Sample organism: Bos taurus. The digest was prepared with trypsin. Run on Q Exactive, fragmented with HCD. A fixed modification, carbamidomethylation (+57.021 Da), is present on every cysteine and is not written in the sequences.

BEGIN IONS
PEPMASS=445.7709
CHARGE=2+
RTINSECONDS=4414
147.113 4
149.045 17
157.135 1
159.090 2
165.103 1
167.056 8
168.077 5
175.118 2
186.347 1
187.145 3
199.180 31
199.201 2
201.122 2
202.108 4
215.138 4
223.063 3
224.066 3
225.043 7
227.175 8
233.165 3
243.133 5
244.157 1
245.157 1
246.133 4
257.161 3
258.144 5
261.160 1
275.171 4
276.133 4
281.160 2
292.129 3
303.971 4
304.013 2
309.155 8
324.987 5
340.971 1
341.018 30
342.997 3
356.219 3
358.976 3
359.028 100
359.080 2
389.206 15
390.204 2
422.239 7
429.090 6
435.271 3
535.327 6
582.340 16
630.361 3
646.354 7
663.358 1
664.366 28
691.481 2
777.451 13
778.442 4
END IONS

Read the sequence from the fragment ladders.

The precursor sits at m/z 445.7709 with charge 2+, so the neutral mass is 889.527 Da.

y ions read from the C-terminal end; the starting point is water plus a proton (19.018):
y1 147.113: +128.095 = K
y2 275.171: +128.058 = Q
y3 422.239: +147.068 = F
y4 535.327: +113.088 = L/I
y5 664.366: +129.039 = E
y6 777.451: +113.085 = L/I
The last y ion falls 113.08 short of MH+, which corresponds to L/I

Starting from a proton (1.007), the b series reads from the N-terminus:
b2 227.175: +226.168 = perhaps L/I + L/I
b3 356.219: +129.044 = E

Matched to LLELFQK, 889.527 Da calc. The mass differences alone cannot distinguish L from I.

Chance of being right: 0.99
Annotated peaks:
199.180	a2
664.366	y5
777.451	y6
227.175	b2
422.239	y3
646.354	y5-H2O
535.327	y4
258.144	y2-NH3
275.171	y2
147.113	y1
257.161	y2-H2O
356.219	b3
390.204	ELF internal